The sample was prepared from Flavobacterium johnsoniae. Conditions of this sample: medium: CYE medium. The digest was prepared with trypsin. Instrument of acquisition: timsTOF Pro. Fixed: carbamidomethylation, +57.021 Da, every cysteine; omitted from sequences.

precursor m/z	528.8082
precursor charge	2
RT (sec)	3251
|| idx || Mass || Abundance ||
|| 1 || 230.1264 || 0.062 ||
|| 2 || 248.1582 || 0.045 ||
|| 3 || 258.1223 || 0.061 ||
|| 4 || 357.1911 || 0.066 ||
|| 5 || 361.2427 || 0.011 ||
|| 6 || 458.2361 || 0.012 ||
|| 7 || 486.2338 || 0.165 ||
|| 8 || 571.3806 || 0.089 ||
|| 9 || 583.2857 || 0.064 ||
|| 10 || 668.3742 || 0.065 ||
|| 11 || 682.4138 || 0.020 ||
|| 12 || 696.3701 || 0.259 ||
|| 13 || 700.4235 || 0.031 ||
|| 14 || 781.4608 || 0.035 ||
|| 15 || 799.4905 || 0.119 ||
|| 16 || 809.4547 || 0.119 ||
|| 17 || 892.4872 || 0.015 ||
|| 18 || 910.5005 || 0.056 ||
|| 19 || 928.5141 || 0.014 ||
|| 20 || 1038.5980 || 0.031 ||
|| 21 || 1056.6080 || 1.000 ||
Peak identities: -
Peptide: unidentified